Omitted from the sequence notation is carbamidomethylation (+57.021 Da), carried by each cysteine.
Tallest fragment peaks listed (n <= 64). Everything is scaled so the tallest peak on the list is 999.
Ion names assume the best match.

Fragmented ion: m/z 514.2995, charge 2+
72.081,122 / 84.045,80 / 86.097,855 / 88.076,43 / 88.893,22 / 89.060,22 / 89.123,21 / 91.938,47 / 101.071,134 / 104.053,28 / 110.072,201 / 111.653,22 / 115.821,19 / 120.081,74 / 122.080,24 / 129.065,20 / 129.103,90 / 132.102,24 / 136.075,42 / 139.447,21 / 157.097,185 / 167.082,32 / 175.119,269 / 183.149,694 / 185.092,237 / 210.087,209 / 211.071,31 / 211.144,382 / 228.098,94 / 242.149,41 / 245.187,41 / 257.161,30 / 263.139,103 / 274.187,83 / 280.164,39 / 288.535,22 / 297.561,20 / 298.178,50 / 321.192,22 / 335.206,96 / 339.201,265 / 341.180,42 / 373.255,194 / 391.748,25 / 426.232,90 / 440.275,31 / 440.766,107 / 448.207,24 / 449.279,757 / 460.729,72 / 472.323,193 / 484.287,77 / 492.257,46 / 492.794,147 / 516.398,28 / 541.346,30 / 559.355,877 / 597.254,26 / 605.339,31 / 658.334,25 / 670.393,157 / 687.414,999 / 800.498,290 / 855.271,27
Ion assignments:
y6	687.414
y5	559.355
immonium L/I	86.097
y8++	449.279
PL-CO internal	183.149
PL internal	211.144
y7	800.498
y1	175.119
PLQ internal	339.201
b2-H2O	210.087
y3	373.255
y4	472.323
y6-NH3	670.393
immonium Q	101.071
immonium V	72.081
y8-NH3++	440.766
y6-H2O++	335.206
b2	228.098
PLQS internal	426.232
y2	274.187
immonium Q-NH3	84.045
b3	341.180
LQ internal	242.149
y8-H2O++	440.275
y2-NH3	257.161
y5-H2O	541.346
y7-H2O++	391.748
Peptide: [+43.0058]-SPLQSVVVR
Reliability: firm
PTMs: carbamylation on the N-terminus
Error: +2.2 ppm
Share of listed intensity explained: 78%
Bond coverage: 8 of 8
From protein: Thyroid hormone receptor-associated protein 3 (THRAP3, Q9Y2W1)
Taxon: Homo sapiens
Measured neutral mass: 1026.584 Da

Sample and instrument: The specimen is from Homo sapiens. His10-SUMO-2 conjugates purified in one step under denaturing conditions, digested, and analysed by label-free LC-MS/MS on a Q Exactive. Proteins were cut into peptides with trypsin. Fragmentation was done with HCD.